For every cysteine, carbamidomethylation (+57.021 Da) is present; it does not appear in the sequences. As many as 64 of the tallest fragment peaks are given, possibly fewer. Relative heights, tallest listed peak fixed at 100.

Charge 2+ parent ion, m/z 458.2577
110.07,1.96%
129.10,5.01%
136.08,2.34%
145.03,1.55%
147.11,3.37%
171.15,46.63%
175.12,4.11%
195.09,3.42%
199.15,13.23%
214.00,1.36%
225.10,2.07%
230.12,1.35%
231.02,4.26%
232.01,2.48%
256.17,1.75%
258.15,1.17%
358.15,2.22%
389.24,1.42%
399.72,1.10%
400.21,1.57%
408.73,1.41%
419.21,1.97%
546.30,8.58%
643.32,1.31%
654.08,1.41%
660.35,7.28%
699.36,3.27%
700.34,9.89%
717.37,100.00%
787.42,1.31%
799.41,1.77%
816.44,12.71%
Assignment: VVGNSGNLR
Estimated probability: 0.99
Formula: C37H66N14O13
Calculated mass: 914.4934 Da
Error: +8.1 ppm
Bond coverage: 5 of 8
Precursor neutral mass: 914.501 Da
Annotated peaks: y1 175.12, y5 546.30, y6 660.35, y7 717.37, y8 816.44, y8++ 408.73, b2 199.15, b3 256.17, y6-NH3 643.32, y7-H2O 699.36, y7-NH3 700.34, y8-NH3 799.41, y8-H2O++ 399.72, y8-NH3++ 400.21, a2 171.15

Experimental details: Organism(s): Homo sapiens. Tandem mass spectra were obtained by HCD.